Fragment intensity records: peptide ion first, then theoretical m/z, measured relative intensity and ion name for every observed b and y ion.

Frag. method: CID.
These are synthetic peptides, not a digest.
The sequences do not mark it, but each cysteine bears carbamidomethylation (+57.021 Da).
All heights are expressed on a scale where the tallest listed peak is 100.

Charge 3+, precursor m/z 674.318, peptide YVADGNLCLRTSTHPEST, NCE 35
-----
x=207.098 y=1 y(2)+
x=263.139 y=5 b(2)+
x=285.630 y=1 y(5)++
x=334.176 y=1 b(3)+
x=336.140 y=1 y(3)+
x=336.153 y=1 y(6)++
x=430.193 y=1 y(8)++
x=433.193 y=2 y(4)+
x=449.203 y=1 b(4)+
x=506.225 y=1 b(5)+
x=508.244 y=1 y(9)++
x=564.786 y=1 y(10)++
x=570.252 y=1 y(5)+
x=581.787 y=1 b(10)++
x=620.267 y=1 b(6)+
x=632.311 y=1 b(11)++
x=644.801 y=2 y(11)++
x=701.343 y=1 y(12)++
x=726.351 y=1 b(13)++
x=733.352 y=1 b(7)+
x=758.332 y=1 y(7)+
x=758.365 y=1 y(13)++
x=786.875 y=8 y(14)++
x=794.880 y=2 b(14)++
x=843.407 y=1 b(15)++
x=844.389 y=10 y(15)++
x=859.379 y=1 y(8)+
x=879.907 y=100 y(16)++
x=893.382 y=1 b(8)+
x=907.928 y=1 b(16)++
x=929.442 y=3 y(17)++
x=951.444 y=1 b(17)++
x=1006.466 y=1 b(9)+
x=1015.480 y=1 y(9)+
x=1128.564 y=1 y(10)+
x=1162.567 y=1 b(10)+
x=1263.615 y=1 b(11)+
x=1288.595 y=1 y(11)+
x=1451.695 y=1 b(13)+
x=1515.722 y=1 y(13)+
-----

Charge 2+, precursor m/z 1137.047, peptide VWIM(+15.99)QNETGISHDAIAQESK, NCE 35
-----
x=363.187 y=4 y(3)+
x=399.239 y=2 b(3)+
x=491.246 y=10 y(4)+
x=543.265 y=2 y(10)++
x=546.274 y=3 b(4)+
x=562.283 y=49 y(5)+
x=628.318 y=1 y(12)++
x=674.333 y=4 b(5)+
x=675.367 y=14 y(6)+
x=678.841 y=2 y(13)++
x=706.835 y=1 b(12)++
x=743.363 y=2 y(14)++
x=746.404 y=41 y(7)+
x=764.348 y=1 b(13)++
x=788.376 y=6 b(6)+
x=799.867 y=1 b(14)++
x=800.384 y=5 y(15)++
x=856.409 y=7 b(15)++
x=861.431 y=26 y(8)+
x=864.413 y=3 y(16)++
x=917.419 y=8 b(7)+
x=937.931 y=36 y(17)++
x=955.957 y=5 b(17)++
x=994.473 y=44 y(18)++
x=998.490 y=31 y(9)+
x=1018.466 y=7 b(8)+
x=1020.478 y=17 b(18)++
x=1063.994 y=8 b(19)++
x=1075.488 y=6 b(9)+
x=1085.522 y=100 y(10)+
x=1087.513 y=21 y(19)++
x=1188.572 y=15 b(10)+
x=1198.606 y=10 y(11)+
x=1255.628 y=52 y(12)+
x=1275.604 y=4 b(11)+
x=1356.675 y=52 y(13)+
x=1412.663 y=7 b(12)+
x=1485.718 y=18 y(14)+
x=1527.690 y=24 b(13)+
x=1598.727 y=11 b(14)+
x=1599.761 y=32 y(15)+
x=1711.811 y=52 b(15)+
x=1727.819 y=10 y(16)+
x=1782.848 y=14 b(16)+
x=1910.906 y=10 b(17)+
-----

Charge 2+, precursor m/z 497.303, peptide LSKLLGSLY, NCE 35
-----
x=182.081 y=36 y(1)+
x=201.123 y=9 b(2)+
x=221.655 y=1 b(4)++
x=278.197 y=1 b(5)++
x=295.165 y=34 y(2)+
x=329.218 y=5 b(3)+
x=350.224 y=1 b(7)++
x=382.197 y=3 y(3)+
x=406.766 y=18 b(8)++
x=439.219 y=40 y(4)+
x=442.302 y=12 b(4)+
x=552.303 y=11 y(5)+
x=555.386 y=82 b(5)+
x=612.408 y=11 b(6)+
x=665.387 y=8 y(6)+
x=699.440 y=37 b(7)+
x=793.482 y=31 y(7)+
x=812.524 y=100 b(8)+
x=880.514 y=13 y(8)+
-----

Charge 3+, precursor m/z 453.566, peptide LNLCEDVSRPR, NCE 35
-----
x=136.589 y=1 y(2)++
x=175.119 y=1 y(1)+
x=228.134 y=22 b(2)+
x=258.156 y=1 y(4)++
x=272.172 y=1 y(2)+
x=307.690 y=11 y(5)++
x=341.218 y=9 b(3)+
x=365.204 y=6 y(6)++
x=428.273 y=1 y(3)+
x=429.725 y=22 y(7)++
x=501.249 y=2 b(4)+
x=509.740 y=56 y(8)++
x=515.305 y=1 y(4)+
x=544.264 y=1 b(9)++
x=566.282 y=100 y(9)++
x=623.304 y=43 y(10)++
x=630.292 y=2 b(5)+
x=729.400 y=1 y(6)+
x=745.319 y=1 b(6)+
x=844.387 y=1 b(7)+
-----

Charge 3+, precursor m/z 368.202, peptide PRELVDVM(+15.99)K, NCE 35
-----
x=127.584 y=1 b(2)++
x=147.113 y=2 y(1)+
x=192.106 y=2 b(3)++
x=197.112 y=1 y(3)++
x=248.648 y=19 b(4)++
x=254.161 y=11 b(2)+
x=254.625 y=11 y(4)++
x=294.148 y=8 y(2)+
x=298.182 y=36 b(5)++
x=304.160 y=9 y(5)++
x=355.695 y=24 b(6)++
x=383.204 y=8 b(3)+
x=393.217 y=17 y(3)+
x=405.229 y=2 b(7)++
x=425.223 y=1 y(7)++
x=478.747 y=2 b(8)++
x=496.288 y=64 b(4)+
x=503.273 y=3 y(8)++
x=508.244 y=100 y(4)+
x=595.356 y=9 b(5)+
x=607.312 y=9 y(5)+
x=710.383 y=3 b(6)+
x=720.396 y=1 y(6)+
x=809.452 y=1 b(7)+
x=849.439 y=1 y(7)+
-----

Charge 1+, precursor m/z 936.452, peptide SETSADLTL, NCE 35
-----
x=318.130 y=2 b(3)+
x=346.234 y=1 y(3)+
x=405.162 y=1 b(4)+
x=461.261 y=1 y(4)+
x=476.199 y=4 b(5)+
x=532.298 y=3 y(5)+
x=591.226 y=16 b(6)+
x=619.330 y=6 y(6)+
x=704.310 y=75 b(7)+
x=720.377 y=13 y(7)+
x=805.357 y=100 b(8)+
x=849.420 y=1 y(8)+
-----

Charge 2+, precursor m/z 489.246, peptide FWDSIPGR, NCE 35
-----
x=175.119 y=9 y(1)+
x=232.140 y=1 y(2)+
x=265.158 y=1 y(5)++
x=329.193 y=50 y(3)+
x=334.155 y=50 b(2)+
x=415.711 y=4 y(7)++
x=442.277 y=10 y(4)+
x=449.182 y=25 b(3)+
x=529.309 y=22 y(5)+
x=536.214 y=6 b(4)+
x=644.336 y=100 y(6)+
x=649.298 y=20 b(5)+
x=746.351 y=1 b(6)+
x=803.372 y=2 b(7)+
x=830.416 y=6 y(7)+
-----